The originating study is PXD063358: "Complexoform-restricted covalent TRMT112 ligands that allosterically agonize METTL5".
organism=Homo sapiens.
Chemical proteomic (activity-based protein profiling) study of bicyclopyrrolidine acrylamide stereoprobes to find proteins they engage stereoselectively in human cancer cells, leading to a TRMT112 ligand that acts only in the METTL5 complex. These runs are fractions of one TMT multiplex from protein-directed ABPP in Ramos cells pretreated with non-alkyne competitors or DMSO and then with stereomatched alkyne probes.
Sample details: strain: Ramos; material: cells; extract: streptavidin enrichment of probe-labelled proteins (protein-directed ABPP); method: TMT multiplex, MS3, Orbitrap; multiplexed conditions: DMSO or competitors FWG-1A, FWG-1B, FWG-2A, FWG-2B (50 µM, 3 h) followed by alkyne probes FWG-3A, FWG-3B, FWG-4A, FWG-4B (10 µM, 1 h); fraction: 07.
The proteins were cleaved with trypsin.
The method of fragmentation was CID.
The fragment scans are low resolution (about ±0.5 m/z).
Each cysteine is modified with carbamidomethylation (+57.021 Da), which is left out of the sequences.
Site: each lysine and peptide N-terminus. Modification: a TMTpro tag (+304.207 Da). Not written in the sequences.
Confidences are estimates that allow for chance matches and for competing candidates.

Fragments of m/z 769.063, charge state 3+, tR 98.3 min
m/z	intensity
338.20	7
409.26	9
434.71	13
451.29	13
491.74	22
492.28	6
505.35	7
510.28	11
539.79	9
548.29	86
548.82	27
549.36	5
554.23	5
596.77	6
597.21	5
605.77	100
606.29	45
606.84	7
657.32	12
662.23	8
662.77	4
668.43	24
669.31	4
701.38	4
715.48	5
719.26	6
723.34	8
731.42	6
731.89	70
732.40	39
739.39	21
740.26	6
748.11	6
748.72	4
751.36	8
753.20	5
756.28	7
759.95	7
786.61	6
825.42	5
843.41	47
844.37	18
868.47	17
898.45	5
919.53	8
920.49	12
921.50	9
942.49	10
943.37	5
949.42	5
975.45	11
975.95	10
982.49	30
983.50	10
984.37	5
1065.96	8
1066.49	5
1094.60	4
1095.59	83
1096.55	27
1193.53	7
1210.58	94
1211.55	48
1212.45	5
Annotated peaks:
338.20	y2+ +YR
409.26	y3+ +A
510.28	y4+ +T
657.32	y5+ +F
843.41	y7+ +GE
942.49	y8+ +V
1210.58	y11+ +PGN
605.77	y11++
662.23	y12++ +L
719.26	y13++ +N
505.35	b2+ +SL
668.43	b3+ +Y
739.39	b4+ +A
868.47	b5+ +E
434.71	b5++
982.49	b6+ +N
491.74	b6++
1095.59	b7+ +L
731.89	b11++
898.45	b14++ +GEF
1065.96	b17++ +TAY
492.28	y4-H2O+
1193.53	y11-NH3+
751.36	b12-H2O++
975.45	b16-H2O++
548.29	b7++ or y10-H2O++
723.34	b11-H2O++ or b11-NH3++
669.31	b3+ M+1
740.26	b4+ M+1
844.37	y7+ M+1
943.37	y8+ M+1
983.50	b6+ M+1
1096.55	b7+ M+1
1211.55	y11+ M+1
ID: SLYAENLPGNVGEFTAYR
Chance of being right: 0.99
PTMs: only the fixed ones; Chemical formula: C98[13C]7H158N24[15N]2O32; Monoisotopic mass: 2304.1711 Da; Intensity explained: 75%; Bonds covered: 13 of 17; Residues the ladder does not order: S1-L2, P8-N10, G12-E13